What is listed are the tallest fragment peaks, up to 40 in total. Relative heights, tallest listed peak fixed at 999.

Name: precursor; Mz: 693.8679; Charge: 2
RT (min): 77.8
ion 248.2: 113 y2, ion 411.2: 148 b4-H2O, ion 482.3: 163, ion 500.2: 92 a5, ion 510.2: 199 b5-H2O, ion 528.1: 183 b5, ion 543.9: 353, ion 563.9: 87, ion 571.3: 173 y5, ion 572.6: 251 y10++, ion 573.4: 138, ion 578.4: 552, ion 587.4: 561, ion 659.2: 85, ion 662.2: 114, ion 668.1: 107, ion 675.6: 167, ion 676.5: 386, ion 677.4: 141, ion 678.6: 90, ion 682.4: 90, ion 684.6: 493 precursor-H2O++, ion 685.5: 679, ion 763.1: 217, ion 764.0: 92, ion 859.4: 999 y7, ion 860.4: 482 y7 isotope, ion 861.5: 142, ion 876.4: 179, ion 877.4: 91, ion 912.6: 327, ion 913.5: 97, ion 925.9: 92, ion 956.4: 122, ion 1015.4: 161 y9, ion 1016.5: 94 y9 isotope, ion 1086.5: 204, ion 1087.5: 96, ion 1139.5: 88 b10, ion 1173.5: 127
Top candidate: ELEGVC[+71.0371]NPIITK (confidence 75%)

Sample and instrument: Source species: Magallana gigas. Sample details: material: gill mitochondria; extract: phosphoprotein-enriched mitochondrial proteins. Enzyme: trypsin. Method used for fragmentation: CID. The fragment scans are low resolution (about ±0.5 m/z).